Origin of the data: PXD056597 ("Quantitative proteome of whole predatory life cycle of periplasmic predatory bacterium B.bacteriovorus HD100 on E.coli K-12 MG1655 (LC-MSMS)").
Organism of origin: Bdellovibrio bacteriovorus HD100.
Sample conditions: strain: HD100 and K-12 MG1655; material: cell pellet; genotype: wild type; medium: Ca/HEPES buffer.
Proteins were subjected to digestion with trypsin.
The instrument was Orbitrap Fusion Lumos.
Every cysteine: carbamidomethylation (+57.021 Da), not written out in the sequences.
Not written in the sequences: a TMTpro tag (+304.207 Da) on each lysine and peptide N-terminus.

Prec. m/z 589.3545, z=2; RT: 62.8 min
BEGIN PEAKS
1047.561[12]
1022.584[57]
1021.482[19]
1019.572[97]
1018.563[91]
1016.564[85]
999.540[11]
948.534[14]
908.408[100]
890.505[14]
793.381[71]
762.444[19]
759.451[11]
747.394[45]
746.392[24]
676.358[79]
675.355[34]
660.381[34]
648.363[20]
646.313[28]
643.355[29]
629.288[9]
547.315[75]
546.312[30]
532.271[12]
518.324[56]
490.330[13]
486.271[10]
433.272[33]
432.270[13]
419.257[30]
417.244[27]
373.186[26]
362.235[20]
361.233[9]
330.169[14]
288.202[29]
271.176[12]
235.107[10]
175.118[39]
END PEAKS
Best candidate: NVPFQLR [0.98]
Modifications: only the fixed ones
Calculated monoisotopic mass: 1176.6940 Da
Mass error: +0.4 ppm
From protein: Flagellar M-ring protein (fliF, Q6MHY0)
Taxon: Bdellovibrio bacteriovorus
Measured neutral mass: 1176.694 Da
Peaks accounted for:
175.118 y1
271.176 y2-NH3
288.202 y2
373.186 PFQ internal
419.257 b1
486.271 PFQL internal
490.330 a2
518.324 b2
643.355 y5-NH3
660.381 y5
759.451 y6
762.444 b4
890.505 b5
Another precursor seems to contribute: GANEAIDFNDELR (3+, m/z 589.97): y3 417.244, b2 433.272, y4 532.271, b3 547.315, y5 646.313, b4 676.358, b5 747.394, y6 793.381, y7 908.408